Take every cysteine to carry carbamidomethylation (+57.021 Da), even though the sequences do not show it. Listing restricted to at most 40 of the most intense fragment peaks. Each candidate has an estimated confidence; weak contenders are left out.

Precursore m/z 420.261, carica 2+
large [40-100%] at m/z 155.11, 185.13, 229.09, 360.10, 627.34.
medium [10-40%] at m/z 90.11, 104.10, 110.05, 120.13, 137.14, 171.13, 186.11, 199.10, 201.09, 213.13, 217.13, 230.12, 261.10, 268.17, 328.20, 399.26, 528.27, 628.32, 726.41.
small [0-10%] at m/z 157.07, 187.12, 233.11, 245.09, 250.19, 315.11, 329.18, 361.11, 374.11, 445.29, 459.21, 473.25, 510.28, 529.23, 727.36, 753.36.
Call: IVVEMIK(+8)
Est. probability: 0.99
Cleavages seen: 6 of 6; Protein: Exportin-5 (XPO5, Q9HAV4); Organism: Homo sapiens; Precursor neutral mass: 838.507 Da; Order taken from the database: none
What each peak is:
* 104.10 = imm M
* 137.14 = y(1)-H2O
* 155.11 = y(1)
* 185.13 = a(2)
* 213.13 = b(2)
* 250.19 = y(2)-H2O
* 268.17 = y(2)
* 399.26 = y(3)
* 510.28 = y(4)-H2O
* 528.27 = y(4)
* 529.23 = y(4) M+1
* 627.34 = y(5)
* 628.32 = y(5) M+1
* 726.41 = y(6)
* 727.36 = y(6) M+1

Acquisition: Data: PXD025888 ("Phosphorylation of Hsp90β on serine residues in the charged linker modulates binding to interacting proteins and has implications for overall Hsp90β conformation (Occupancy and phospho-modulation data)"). Sample species: Homo sapiens. Analysis was carried out on Orbitrap Fusion. Fragment tolerance: 0.5 m/z.